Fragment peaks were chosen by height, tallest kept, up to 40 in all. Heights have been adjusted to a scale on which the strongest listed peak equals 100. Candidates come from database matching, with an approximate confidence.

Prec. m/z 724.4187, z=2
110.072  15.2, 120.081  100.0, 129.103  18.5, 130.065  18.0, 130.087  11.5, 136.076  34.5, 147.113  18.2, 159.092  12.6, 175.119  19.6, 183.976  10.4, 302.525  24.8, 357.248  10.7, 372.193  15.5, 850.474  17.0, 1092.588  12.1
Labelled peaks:
y1 +K	147.11
y3 +PL	357.25
y8	850.47
b3 +(-17.03)-QLF	372.19
y1-18	129.10
y1-17	130.09
imm(H)	110.07
imm(F)	120.08
Rank 1: (-17.03)-QLFLIDHAGLPLK
Conf.: 90%
Modifications: cyclisation to pyroglutamate on the N-terminus | Molecular formula: C70H110N16O17 | Calculated monoisotopic mass: 1446.8235 Da | Matched intensity: 61% | Bonds covered: 4 of 12 | Measured neutral mass: 1446.823 Da

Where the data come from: Sample species: Microbacterium sp. Sample details: strain: HG3. The proteins were cleaved with trypsin. Measurements were performed with Q Exactive HF as the instrument.